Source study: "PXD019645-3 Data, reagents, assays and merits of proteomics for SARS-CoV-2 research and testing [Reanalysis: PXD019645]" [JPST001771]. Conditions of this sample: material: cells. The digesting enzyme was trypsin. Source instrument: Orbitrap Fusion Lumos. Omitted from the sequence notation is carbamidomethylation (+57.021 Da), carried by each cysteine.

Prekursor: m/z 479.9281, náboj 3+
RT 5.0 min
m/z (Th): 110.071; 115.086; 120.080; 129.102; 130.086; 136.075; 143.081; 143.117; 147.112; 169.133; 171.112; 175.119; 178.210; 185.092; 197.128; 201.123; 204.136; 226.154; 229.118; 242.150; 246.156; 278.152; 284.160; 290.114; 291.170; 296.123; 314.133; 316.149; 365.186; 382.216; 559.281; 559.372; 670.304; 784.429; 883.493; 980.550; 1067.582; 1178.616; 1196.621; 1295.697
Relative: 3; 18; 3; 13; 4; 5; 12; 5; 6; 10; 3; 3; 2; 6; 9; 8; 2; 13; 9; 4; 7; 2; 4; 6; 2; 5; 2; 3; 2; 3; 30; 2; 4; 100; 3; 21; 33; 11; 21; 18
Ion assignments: 115.09 = a2, 143.08 = b2, 143.12 = internal-AV-CO, 169.13 = internal-PV-CO, 171.11 = internal-AV, 175.12 = y1, 185.09 = internal-SP, 197.13 = internal-PV, 201.12 = internal-VE-CO, 226.15 = internal-PK, 229.12 = internal-VE, 242.15 = b3, 246.16 = y2, 284.16 = internal-SPV, 296.12 = internal-ESP-H2O, 314.13 = internal-ESP, 316.15 = internal-VES, 559.28 = y5, 784.43 = y7, 883.49 = y8, 980.55 = y9, 1067.58 = y10, 1178.62 = y11-H2O, 1196.62 = y11, 1295.70 = y12
Best hit: AAVESPVPKPSEAR
ID confidence: 0.99
PTMs: none | Chemical formula: C62H104N18O21 | Monoisotopic mass: 1436.7623 Da | Cleavages seen: 9 of 13 | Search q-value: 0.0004 | Observed mass: 1436.762 Da | Order not shown by the fragments: P8-K9, P10-E12